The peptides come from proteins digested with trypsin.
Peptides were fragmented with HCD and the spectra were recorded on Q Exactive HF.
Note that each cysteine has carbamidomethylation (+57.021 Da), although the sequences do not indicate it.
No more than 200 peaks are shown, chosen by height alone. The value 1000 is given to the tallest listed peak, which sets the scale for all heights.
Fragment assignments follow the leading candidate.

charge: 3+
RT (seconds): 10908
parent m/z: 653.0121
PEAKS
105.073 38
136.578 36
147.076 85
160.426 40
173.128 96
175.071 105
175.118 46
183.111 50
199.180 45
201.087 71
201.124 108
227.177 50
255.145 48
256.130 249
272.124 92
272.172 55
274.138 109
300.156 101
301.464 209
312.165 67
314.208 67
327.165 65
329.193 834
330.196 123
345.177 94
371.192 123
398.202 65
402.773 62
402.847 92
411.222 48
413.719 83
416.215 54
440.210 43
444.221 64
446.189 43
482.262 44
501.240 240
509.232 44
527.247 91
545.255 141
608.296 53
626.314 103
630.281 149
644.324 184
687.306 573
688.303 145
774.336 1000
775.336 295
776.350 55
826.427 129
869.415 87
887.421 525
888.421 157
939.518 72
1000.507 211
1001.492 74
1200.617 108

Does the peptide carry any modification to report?
No reportable modification.

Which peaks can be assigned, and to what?
175.12 is y(1) +R | 272.17 is y(2) +P | 329.19 is y(3) +G | 444.22 is y(4) +D | 501.24 is y(5) +G | 630.28 is y(6) +E | 687.31 is y(7) +G | 774.34 is y(8) +S | 887.42 is y(9) +L | 1000.51 is y(10) +L | 1200.62 is y(12) +SL | 175.07 is b(2) +SS | 274.14 is b(3) +V | 345.18 is b(4) +A | 416.22 is b(5) +A | 545.26 is b(6) +E | 644.32 is b(7) +V | 255.15 is y(2)-NH3 | 312.17 is y(3)-NH3 | 869.42 is y(9)-H2O | 256.13 is b(3)-H2O | 327.17 is b(4)-H2O | 398.20 is b(5)-H2O | 527.25 is b(6)-H2O | 626.31 is b(7)-H2O | 826.43 is b(9)-H2O | 939.52 is b(10)-H2O | 147.08 is a(2) | 173.13 is internal IS-CO | 183.11 is internal IS-H2O | 199.18 is internal LL-CO | 201.09 is internal AE | 201.12 is internal IS | 227.18 is internal LL | 272.12 is internal AAE | 300.16 is internal AEV | 314.21 is internal ISL | 371.19 is internal VAAE | 330.20 is y(3) isotope | 688.30 is y(7) isotope | 775.34 is y(8) isotope | 888.42 is y(9) isotope

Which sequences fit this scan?
SSVAAEVISLLLSGEGDGPR
Match confidence: 99%